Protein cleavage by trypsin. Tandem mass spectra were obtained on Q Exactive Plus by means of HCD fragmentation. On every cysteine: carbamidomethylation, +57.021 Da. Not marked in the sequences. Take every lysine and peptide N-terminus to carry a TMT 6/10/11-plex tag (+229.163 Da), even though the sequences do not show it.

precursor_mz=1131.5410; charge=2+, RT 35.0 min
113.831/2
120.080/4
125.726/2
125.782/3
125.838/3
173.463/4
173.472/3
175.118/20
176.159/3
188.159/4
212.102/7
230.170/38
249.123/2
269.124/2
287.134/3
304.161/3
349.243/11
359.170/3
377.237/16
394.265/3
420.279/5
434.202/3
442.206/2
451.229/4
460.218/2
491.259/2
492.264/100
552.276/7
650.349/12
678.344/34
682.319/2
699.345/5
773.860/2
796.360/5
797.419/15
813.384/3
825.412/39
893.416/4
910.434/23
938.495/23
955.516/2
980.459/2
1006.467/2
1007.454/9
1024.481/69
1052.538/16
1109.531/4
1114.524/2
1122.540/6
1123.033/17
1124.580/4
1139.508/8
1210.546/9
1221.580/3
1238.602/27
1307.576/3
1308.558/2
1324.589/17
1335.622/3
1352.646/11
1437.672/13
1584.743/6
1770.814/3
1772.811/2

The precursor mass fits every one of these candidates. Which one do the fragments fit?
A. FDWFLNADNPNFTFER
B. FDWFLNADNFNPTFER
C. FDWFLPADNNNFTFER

Answer: A

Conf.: very strong
Fragment matches: [(175.118, "y1"), (304.161, "y2"), (451.229, "y3"), (552.276, "y4"), (699.345, "y5"), (813.384, "y6"), (910.434, "y7"), (1024.481, "y8"), (1139.508, "y9"), (1210.546, "y10"), (1324.589, "y11"), (1437.672, "y12"), (1584.743, "y13"), (1770.814, "y14"), (377.237, "b1"), (492.264, "b2"), (678.344, "b3"), (825.412, "b4"), (938.495, "b5"), (1052.538, "b6"), (1238.602, "b8"), (1352.646, "b9"), (287.134, "y2-NH3"), (434.202, "y3-NH3"), (682.319, "y5-NH3"), (796.360, "y6-NH3"), (893.416, "y7-NH3"), (1006.467, "y8-H2O"), (1007.454, "y8-NH3"), (1221.580, "b8-NH3"), (1335.622, "b9-NH3"), (349.243, "a1"), (650.349, "a3"), (797.419, "a4"), (1122.540, "precursor-H2O(2+)"), (1123.033, "precursor-NH3(2+)"), (212.102, "int NP"), (249.123, "int FT"), (359.170, "int PNF"), (460.218, "int PNFT"), (120.080, "imm. F"), (230.170, "whole tag")]